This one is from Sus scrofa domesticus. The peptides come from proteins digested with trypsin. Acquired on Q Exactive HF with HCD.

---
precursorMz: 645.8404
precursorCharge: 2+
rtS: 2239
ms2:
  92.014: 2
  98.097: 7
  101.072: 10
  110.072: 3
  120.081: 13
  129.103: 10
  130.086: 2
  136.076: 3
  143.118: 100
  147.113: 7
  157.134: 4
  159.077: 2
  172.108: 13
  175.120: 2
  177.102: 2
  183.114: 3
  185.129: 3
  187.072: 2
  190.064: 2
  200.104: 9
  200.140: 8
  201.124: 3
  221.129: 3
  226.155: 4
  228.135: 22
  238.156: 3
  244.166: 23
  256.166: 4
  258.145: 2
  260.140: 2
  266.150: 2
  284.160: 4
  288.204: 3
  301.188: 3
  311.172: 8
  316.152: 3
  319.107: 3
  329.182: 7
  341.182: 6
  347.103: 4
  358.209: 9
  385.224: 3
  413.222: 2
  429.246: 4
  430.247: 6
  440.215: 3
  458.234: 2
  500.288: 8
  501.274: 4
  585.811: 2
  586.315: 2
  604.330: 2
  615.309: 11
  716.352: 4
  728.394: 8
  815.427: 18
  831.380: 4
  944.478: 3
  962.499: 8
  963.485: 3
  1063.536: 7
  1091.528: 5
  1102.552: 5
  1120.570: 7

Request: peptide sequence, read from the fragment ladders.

The 2+ precursor at m/z 645.8404 corresponds to a neutral mass of 1289.666 Da.

Beginning at water plus a proton (19.018), read the y ions from the C-terminus:
y1 147.113: +128.095 = K
y2 244.166: +97.053 = P
y3 358.209: +114.043 = N
y4 429.246: +71.037 = A
y5 500.288: +71.042 = A
y6 615.309: +115.021 = D
y7 728.394: +113.085 = L/I
y8 815.427: +87.033 = S
y9 962.499: +147.072 = F
y10 1063.536: +101.037 = T
y11 1120.570: +57.034 = G
From the last y ion to the whole peptide (MH+): 170.10 = L/I with the terminal +57.02

b series | from N-terminus | start H+ (1.007):
b2 228.135: +227.128 = a mass that would fit A + R, or L/I + N, or Q + V
b3 329.182: +101.047 = T

With a calculated mass of 1289.662 Da, [+57.0215]-LGTFSLDAANPK is the matched peptide. The ladders do not distinguish L from I.

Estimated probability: 85%
What each peak is: 120.08 = F immonium | 129.10 = y1-H2O | 130.09 = y1-NH3 | 143.12 = a1 | 147.11 = y1 | 159.08 = int. GT | 183.11 = int. SL-H2O | 187.07 = int. DA | 200.14 = a2 | 201.12 = int. SL | 226.16 = y2-H2O | 228.14 = b2 | 244.17 = y2 | 301.19 = a3 | 311.17 = b3-H2O | 316.15 = int. SLD | 329.18 = b3 | 341.18 = y3-NH3 | 358.21 = y3 | 429.25 = y4 | 500.29 = y5 | 615.31 = y6 | 728.39 = y7 | 815.43 = y8 | 944.48 = y9-H2O | 962.50 = y9 | 1063.54 = y10 | 1102.55 = y11-H2O | 1120.57 = y11